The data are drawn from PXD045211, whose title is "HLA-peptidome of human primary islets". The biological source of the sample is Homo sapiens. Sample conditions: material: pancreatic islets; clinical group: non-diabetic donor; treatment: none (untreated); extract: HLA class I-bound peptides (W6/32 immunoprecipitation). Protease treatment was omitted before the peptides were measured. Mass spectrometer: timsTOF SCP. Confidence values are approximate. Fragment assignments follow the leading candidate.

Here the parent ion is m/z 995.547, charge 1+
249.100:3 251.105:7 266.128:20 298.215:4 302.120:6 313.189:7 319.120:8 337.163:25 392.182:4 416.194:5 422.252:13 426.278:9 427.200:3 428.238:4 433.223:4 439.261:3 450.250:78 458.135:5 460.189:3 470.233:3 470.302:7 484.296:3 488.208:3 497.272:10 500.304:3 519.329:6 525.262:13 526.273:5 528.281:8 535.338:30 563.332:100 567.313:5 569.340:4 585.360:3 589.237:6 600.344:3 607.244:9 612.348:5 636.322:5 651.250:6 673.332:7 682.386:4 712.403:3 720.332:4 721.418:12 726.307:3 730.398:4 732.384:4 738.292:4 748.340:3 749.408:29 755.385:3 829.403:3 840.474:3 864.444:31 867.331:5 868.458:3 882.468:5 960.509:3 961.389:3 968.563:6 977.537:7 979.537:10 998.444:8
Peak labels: 266.13 is b2, 298.22 is int(ALI), 302.12 is int(WD), 313.19 is int(QAL), 337.16 is b3, 422.25 is a4, 426.28 is int(QALI), 433.22 is y3, 450.25 is b4, 484.30 is int(ALIW), 528.28 is y4-H2O, 535.34 is a5, 563.33 is b5, 712.40 is y6-H2O, 721.42 is a6, 730.40 is y6, 732.38 is b6-NH3, 749.41 is b6, 840.47 is y7-H2O, 864.44 is b7, 977.54 is p-H2O
Peptide: HQALIWDI
Assignment confidence: confident
Modifications: none
Molecular formula: C47H70N12O12
Theoretical neutral mass: 994.5236 Da
Share of listed intensity explained: 65%
Bonds covered: 6 of 7
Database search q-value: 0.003
Source protein: DDB1- and CUL4-associated factor 7 (DCAF7, P61962)
Location: 289-296
Organism: Homo sapiens
Order not shown by the fragments: H1-Q2